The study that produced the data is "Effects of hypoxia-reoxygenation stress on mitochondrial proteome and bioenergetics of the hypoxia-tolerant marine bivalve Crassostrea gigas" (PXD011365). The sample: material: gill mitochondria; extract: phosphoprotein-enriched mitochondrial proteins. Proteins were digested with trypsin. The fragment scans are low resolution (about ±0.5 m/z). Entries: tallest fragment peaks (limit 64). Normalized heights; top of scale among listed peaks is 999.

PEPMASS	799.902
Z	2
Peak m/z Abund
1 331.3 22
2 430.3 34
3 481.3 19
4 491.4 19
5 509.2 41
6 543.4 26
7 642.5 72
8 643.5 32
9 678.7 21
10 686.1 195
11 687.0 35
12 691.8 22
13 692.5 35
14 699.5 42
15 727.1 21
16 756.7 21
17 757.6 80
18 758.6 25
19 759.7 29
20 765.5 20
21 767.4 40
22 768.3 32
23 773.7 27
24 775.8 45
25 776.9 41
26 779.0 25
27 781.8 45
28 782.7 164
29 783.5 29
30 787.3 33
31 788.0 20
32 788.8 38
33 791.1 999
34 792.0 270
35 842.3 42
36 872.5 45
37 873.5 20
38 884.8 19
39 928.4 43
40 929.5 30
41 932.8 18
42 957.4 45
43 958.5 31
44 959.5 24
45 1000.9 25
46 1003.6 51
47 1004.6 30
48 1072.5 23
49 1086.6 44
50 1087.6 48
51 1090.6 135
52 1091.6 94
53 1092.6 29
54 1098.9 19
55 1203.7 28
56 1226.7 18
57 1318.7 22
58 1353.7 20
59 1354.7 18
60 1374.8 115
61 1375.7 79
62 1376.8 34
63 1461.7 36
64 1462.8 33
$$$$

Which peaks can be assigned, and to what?
| m/z | ion |
|---|---|
| 430.3 | y4 |
| 481.3 | a5 |
| 509.2 | b5 |
| 543.4 | y5 |
| 642.5 | y6 |
| 643.5 | y6 13C |
| 757.6 | y7 |
| 758.6 | y7 13C |
| 791.1 | precursor-H2O++ |
| 842.3 | b8 |
| 872.5 | y8 |
| 873.5 | y8 13C |
| 957.4 | b9 |
| 958.5 | b9 13C |
| 1003.6 | y9 |
| 1004.6 | y9 13C |
| 1072.5 | y10-H2O |
| 1090.6 | y10 |
| 1091.6 | y10 13C |
| 1203.7 | y11 |
| 1353.7 | b13 |
| 1354.7 | b13 13C |
| 1374.8 | y13 |
| 1375.7 | y13 13C |
| 1461.7 | y14 |
| 1462.8 | y14 13C |

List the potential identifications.
HSGNLSMDDVIAIAR (confidence 99%)

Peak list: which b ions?
b5, b8, b9 and b13.

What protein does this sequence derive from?
Large ribosomal subunit protein uL11 (CGI_10009164, K1Q2L2), residues 100 to 114 (shared; other genes: 4).

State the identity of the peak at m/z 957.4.
The peak at m/z 957.4 is the ion b9, which here means the first 9 residues (HSGNLSMDD), charge 1+.